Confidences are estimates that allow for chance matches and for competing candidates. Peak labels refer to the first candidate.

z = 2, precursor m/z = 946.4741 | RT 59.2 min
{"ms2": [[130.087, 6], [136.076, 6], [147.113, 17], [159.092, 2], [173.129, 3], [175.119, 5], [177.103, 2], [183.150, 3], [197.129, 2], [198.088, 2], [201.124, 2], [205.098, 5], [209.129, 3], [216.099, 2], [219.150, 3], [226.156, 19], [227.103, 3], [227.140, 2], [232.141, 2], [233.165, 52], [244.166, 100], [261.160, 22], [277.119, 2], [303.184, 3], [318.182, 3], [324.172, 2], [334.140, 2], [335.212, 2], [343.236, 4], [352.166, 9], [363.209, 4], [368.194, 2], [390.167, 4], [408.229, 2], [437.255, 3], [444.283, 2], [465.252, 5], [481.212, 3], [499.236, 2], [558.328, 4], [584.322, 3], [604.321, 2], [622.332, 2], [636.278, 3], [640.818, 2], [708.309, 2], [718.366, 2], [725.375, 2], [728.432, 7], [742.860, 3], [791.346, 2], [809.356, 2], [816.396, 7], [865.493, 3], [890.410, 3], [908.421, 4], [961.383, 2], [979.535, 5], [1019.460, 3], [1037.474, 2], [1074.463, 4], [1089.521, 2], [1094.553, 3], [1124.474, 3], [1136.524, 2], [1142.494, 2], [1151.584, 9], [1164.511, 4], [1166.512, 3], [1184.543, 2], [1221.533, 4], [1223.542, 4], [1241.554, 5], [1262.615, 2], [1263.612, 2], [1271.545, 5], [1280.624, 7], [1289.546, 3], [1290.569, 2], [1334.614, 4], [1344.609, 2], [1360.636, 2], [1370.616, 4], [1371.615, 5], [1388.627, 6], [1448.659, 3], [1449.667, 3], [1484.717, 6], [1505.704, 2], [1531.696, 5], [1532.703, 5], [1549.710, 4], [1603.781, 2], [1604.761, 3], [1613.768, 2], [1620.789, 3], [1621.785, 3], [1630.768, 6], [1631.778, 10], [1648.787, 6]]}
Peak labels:
y1 +K 147.113
y2 +P 244.166
y3 +V 343.236
y4 +T 444.283
y5 +N 558.328
y7 +GI 728.432
y8 +H 865.493
y9 +N 979.535
y10 +D 1094.553
b10 1164.511
b11 +G 1221.533
b12 +I 1334.614
b13 +N 1448.659
b14 +T 1549.710
b15 +V 1648.787
y1-17 130.087
y2-18 226.156
y2-17 227.140
b14-18 1531.696
b14-17 1532.703
b15-18 1630.768
a2 219.150
a10 1136.524
a15 1620.789
internal-GFE 334.140
internal-FGF 352.166
internal-FGFE 481.212
b13 isotope 1449.667
a15 isotope 1621.785
b15-18 isotope 1631.778
First choice: FVFGFEADNHGINTVPK - high
Molecular formula: C88H126N22O25 | Theoretical neutral mass: 1890.9264 Da | Error: +3.8 ppm | Bond coverage: 10 of 16 | Observed mass: 1890.934 Da

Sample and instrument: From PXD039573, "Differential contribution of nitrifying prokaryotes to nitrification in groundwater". Digestion: trypsin. Which instrument and fragmentation? Q Exactive HF and HCD.